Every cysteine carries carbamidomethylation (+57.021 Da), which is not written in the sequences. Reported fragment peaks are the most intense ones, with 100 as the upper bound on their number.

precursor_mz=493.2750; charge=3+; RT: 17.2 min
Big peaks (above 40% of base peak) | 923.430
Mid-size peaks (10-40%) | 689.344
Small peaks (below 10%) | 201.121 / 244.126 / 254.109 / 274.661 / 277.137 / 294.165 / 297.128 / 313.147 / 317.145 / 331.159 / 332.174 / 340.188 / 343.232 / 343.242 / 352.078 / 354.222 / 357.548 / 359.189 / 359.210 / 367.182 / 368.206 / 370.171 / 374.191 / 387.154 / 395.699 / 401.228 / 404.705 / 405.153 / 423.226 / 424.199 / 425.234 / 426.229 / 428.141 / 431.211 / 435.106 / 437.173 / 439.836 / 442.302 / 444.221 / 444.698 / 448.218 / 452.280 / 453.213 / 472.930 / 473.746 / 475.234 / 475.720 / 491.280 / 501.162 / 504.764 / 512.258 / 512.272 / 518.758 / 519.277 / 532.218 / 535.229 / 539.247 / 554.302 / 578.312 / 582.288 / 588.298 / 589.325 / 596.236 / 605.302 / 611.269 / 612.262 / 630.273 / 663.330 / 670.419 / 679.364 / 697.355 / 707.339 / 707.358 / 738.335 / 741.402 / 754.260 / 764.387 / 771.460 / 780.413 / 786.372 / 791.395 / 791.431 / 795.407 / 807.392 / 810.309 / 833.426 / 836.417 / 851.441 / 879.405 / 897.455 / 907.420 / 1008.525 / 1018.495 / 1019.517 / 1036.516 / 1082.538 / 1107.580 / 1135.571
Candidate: HRPQSTTDIVPVK
Match probability: 99%
Modifications: none
Formula: C64H108N20O20
Bonds covered: 7 of 12
Measured neutral mass: 1476.803 Da
Order not shown by the fragments: H1-R2, P3-Q4, S5-T6, P11-K13
Marked peaks: b2-NH3+ = 277.137; b2+ = 294.165; internal PQS = 313.147; internal QST = 317.145; y3+ = 343.232; b3-NH3+ = 374.191; b7-H2O++ = 395.699; b7++ = 404.705; internal TTDI = 431.211; y4+ = 442.302; b8-H2O++ = 453.213; a4+ = 491.280; b9++ = 518.758; b4+ = 519.277; b5-H2O+ = 588.298; internal PQSTTD = 630.273; y6+ = 670.419; a6+ = 679.364; b6-H2O+ = 689.344; b6+ = 707.358; y7+ = 771.460; b8+ = 923.430; a9+ = 1008.525; b9-H2O+ = 1018.495; b9+ = 1036.516; a10+ = 1107.580; b10+ = 1135.571

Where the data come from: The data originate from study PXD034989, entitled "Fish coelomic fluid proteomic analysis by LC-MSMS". Cleaved with trypsin. The data come from timsTOF Pro.